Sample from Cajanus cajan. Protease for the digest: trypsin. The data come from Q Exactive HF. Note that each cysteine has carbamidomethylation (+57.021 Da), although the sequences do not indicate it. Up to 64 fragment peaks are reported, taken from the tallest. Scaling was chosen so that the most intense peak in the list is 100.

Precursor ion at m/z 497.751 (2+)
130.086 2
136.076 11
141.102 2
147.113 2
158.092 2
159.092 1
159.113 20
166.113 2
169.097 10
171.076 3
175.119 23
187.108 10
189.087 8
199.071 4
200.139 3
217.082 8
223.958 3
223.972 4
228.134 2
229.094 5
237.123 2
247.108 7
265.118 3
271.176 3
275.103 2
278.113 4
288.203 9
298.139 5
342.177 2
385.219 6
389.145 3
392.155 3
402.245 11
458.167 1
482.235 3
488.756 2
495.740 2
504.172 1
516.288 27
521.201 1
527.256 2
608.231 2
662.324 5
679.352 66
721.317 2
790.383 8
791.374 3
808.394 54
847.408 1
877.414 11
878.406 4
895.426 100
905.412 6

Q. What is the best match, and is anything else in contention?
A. {"VSEYNNIR": 0.99}

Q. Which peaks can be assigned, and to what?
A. y_1 = 175.119, y_2 = 288.203, y_3 = 402.245, y_4 = 516.288, y_5 = 679.352, y_6 = 808.394, y_7 = 895.426, b_2 = 187.108, y_1-NH3 = 158.092, y_2-NH3 = 271.176, y_3-NH3 = 385.219, y_5-NH3 = 662.324, y_6-H2O = 790.383, y_6-NH3 = 791.374, y_7-H2O = 877.414, y_7-NH3 = 878.406, b_2-H2O = 169.097, b_3-H2O = 298.139, a_2 = 159.113, internal SE-CO = 189.087, internal SE-H2O = 199.071, internal NI-CO = 200.139, internal SE = 217.082, internal NI = 228.134, internal NN = 229.094, internal YN = 278.113, internal NNI = 342.177, internal YNN = 392.155, internal EYNN = 521.201, imm. Y = 136.076